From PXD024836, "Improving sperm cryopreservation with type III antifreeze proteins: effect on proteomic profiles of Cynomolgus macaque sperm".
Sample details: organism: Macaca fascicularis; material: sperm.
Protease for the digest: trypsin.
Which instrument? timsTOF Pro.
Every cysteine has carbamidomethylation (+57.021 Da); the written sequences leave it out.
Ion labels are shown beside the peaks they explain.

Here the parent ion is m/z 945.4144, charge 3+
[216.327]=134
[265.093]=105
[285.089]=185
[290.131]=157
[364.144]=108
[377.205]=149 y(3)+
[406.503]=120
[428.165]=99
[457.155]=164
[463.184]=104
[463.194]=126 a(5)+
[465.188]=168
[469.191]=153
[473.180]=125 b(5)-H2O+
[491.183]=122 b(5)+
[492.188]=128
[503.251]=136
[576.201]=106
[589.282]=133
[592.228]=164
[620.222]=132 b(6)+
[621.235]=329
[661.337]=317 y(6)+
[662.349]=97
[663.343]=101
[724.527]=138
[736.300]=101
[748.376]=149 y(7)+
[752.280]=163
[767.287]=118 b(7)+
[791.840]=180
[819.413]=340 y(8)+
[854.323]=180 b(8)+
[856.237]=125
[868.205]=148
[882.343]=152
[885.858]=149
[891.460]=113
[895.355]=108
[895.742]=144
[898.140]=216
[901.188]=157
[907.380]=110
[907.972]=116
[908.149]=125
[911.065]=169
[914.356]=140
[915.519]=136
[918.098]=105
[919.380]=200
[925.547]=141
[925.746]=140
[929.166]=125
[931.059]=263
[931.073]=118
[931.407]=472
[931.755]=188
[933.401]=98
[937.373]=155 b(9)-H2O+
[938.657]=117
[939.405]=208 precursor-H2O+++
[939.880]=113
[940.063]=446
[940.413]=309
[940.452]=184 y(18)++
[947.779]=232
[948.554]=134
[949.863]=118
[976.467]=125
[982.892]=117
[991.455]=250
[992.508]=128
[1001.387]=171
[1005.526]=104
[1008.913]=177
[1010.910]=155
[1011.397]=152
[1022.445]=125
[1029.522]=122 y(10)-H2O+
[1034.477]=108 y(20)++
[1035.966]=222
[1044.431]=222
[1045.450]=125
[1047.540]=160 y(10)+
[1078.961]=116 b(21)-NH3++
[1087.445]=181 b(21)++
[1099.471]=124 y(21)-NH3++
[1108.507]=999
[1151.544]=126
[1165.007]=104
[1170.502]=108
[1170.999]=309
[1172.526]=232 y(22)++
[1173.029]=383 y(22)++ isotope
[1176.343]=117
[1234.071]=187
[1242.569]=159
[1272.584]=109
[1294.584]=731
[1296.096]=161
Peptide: SCSGVEFSTSGHAYTDTGK(carb)ASGNLETK
Probability: 0.40
Alternative assignments: anything else, 0.60
Neutral mass: 2833.221 Da